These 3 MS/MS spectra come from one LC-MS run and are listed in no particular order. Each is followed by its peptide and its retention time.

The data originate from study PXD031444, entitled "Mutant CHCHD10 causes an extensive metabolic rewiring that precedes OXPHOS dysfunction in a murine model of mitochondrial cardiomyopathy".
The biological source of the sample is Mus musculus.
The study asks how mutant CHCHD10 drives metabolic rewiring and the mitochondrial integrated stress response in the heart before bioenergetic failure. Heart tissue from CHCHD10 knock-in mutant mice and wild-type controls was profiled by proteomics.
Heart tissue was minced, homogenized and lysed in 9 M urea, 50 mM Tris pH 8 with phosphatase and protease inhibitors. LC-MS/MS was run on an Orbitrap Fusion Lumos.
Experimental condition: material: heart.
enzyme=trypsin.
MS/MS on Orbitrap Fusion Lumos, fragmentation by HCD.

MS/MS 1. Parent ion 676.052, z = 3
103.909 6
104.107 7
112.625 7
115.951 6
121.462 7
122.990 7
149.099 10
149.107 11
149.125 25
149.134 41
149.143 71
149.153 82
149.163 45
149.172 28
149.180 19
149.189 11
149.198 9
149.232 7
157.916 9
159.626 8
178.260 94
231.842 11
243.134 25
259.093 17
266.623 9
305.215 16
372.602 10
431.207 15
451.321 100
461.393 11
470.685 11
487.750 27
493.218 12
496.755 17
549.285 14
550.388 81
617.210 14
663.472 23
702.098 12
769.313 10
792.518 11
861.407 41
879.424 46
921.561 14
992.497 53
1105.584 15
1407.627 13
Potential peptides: {"[TMTpro]-N[Deamidated]EWGSLLEELVK[TMTpro]": "very strong, 98%"}
Labelled peaks: {"tag ion": 305.215, "y1": 451.321, "b2": 549.285, "y2": 550.388, "y3": 663.472, "y4": 792.518, "b5-H2O": 861.407, "b5": 879.424, "y5": 921.561, "b6": 992.497, "b7": 1105.584}
Recorded at 119.1 min

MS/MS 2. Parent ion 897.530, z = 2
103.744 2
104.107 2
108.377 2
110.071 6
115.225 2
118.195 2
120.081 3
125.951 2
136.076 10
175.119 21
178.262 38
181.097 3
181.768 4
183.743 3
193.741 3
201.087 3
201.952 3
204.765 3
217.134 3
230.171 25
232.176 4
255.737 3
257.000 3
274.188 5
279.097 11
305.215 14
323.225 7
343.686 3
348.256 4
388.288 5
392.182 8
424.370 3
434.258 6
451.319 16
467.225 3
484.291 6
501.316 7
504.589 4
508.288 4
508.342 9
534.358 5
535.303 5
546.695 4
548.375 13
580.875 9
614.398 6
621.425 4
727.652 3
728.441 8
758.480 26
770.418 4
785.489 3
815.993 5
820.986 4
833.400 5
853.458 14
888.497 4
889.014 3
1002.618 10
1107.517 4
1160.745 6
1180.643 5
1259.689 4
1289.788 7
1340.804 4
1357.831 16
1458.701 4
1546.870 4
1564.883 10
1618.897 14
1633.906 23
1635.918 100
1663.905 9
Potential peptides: {"YDLLEK[TMTpro]NINIVR": "very strong, 99%"}
Labelled peaks: {"Imm-Y": 136.076, "y1": 175.119, "y2": 274.188, "b2": 279.097, "tag ion": 305.215, "b3": 392.182, "y4-NH3": 484.291, "y4": 501.316, "y7++": 580.875, "y5": 614.398, "y6": 728.441, "y10++": 758.480, "y11++": 815.993, "precursor-NH3++": 889.014, "y7": 1160.745, "b7": 1180.643, "y8": 1289.788}
Recorded at 62.4 min

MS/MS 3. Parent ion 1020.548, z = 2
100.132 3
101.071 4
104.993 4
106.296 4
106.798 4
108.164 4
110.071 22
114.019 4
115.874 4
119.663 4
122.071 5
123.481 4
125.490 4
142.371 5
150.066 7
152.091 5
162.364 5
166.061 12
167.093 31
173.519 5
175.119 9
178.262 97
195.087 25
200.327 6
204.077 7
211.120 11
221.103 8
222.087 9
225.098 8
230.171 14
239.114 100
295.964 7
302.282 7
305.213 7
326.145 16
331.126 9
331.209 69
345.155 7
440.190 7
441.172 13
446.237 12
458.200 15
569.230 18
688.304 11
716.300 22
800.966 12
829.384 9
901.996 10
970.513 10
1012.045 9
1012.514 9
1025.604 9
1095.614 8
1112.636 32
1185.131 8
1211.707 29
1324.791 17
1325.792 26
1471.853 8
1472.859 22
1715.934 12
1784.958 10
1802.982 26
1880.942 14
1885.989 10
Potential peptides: {"THSDQFLVSFK[TMTpro]DVGR": "very strong, 99%"}
Labelled peaks: {"Imm-Q": 101.071, "Imm-H": 110.071, "y1": 175.119, "a2": 211.120, "b2-H2O": 221.103, "int(HS)": 225.098, "b2": 239.114, "tag ion": 305.213, "b3": 326.145, "int(SDQ)": 331.126, "y3": 331.209, "b4": 441.172, "y4": 446.237, "b5": 569.230, "a6": 688.304, "b6": 716.300, "b7": 829.384, "y6": 1025.604, "y7-NH3": 1095.614, "y7": 1112.636, "y8": 1211.707, "y9": 1324.791, "y9 isotope": 1325.792, "y10": 1471.853, "y13-NH3": 1784.958}
Recorded at 56.0 min